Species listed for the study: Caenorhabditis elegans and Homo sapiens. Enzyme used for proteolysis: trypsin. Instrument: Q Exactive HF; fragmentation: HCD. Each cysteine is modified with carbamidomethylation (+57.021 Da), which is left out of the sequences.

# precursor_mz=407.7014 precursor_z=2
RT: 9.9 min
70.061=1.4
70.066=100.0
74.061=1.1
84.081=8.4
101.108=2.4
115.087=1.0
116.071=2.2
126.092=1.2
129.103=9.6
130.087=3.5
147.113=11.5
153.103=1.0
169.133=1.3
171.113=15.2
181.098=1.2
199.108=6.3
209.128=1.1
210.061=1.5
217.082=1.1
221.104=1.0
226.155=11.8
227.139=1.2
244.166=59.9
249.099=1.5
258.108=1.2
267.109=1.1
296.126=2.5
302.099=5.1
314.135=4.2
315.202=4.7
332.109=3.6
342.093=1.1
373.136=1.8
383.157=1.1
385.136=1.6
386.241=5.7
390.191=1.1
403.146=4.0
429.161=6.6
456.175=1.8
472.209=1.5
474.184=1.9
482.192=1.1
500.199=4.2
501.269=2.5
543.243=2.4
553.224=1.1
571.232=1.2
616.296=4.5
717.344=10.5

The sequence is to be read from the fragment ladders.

The precursor appears at m/z 407.7014 with charge 2+; its neutral mass is 813.388 Da.

Start at 19.018 (water plus a proton) and follow the y series from the C-terminus:
y1 147.113: +128.095 = K
y2 244.166: +97.053 = P
y3 315.202: +71.036 = A
y4 386.241: +71.039 = A
y5 501.269: +115.028 = D
y6 616.296: +115.027 = D
y7 717.344: +101.048 = T
Subtracting the last y ion from MH+: 97.05 = P

Take a proton (1.007) as the start and read the b series from the N-terminus:
b2 199.108: +198.101 = a gap that fits P + T (order open)
b3 314.135: +115.027 = D
b4 429.161: +115.026 = D
b5 500.199: +71.038 = A
b6 571.232: +71.033 = A
From the final b ion to the full peptide (MH+, water subtracted): 225.15 = a gap that fits K + P (order open)

PTDDAAPK, calculated mass 813.387 Da, is the peptide that was matched.

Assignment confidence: high
Peak identities: y1 at 147.113, y2 at 244.166, y3 at 315.202, y4 at 386.241, y5 at 501.269, y6 at 616.296, y7 at 717.344, b2 at 199.108, b3 at 314.135, b4 at 429.161, b5 at 500.199, b6 at 571.232, y1-H2O at 129.103, y1-NH3 at 130.087, y2-H2O at 226.155, y2-NH3 at 227.139, b2-H2O at 181.098, b3-H2O at 296.126, b5-H2O at 482.192, b6-H2O at 553.224, a2 at 171.113, a6 at 543.243, internal TD at 217.082, internal DAA at 258.108, internal DDA at 302.099, internal TDD at 332.109, internal DDAA at 373.136, internal TDDA at 403.146, imm. P at 70.066, imm. T at 74.061, imm. K-NH3 at 84.081, imm. K at 101.108